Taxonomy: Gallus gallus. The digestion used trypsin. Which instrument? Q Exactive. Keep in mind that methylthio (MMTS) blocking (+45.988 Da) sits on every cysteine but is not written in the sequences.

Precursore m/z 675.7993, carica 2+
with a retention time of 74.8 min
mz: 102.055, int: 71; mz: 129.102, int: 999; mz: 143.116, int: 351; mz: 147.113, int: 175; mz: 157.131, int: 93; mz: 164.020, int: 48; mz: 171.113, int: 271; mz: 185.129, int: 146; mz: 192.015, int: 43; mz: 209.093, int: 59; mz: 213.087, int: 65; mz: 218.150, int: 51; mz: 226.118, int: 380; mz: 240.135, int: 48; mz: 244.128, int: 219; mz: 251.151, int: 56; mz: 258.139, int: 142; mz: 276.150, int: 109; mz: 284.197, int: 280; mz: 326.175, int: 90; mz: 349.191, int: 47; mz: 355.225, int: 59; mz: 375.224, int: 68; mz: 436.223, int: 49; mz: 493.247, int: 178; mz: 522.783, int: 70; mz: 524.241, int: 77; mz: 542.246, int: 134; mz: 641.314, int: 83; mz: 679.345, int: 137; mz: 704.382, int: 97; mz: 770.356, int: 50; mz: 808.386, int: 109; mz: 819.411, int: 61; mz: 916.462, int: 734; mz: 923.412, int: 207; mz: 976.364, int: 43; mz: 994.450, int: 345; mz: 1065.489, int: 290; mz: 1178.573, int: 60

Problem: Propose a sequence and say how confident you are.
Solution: [+42.0106]-CDKPDLSEVEK
Chance of being right: 99%

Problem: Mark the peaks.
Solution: 147.113 y1 +K | 375.224 y3 +VE | 704.382 y6 +LSE | 819.411 y7 +D | 916.462 y8 +P | 522.783 y9^2 +K | 192.015 b1 +[+42.0106]-C | 129.102 y1-18 | 164.020 a1 | 542.246 int PDLSE | 641.314 int PDLSEV | 102.055 E immonium

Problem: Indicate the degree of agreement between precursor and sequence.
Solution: That is an error of -0.2 ppm, since the calculated m/z is 675.7994.

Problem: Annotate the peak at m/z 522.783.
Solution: The peak at m/z 522.783 comes from y9^2, that is, the last 9 residues (KPDLSEVEK), charge 2+.

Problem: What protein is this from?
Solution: Thymosin beta 15B (TMSB15B, A0A8V0YXN6), residues 150 to 160; the same sequence is also encoded elsewhere (other genes: 1).

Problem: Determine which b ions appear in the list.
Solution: b1.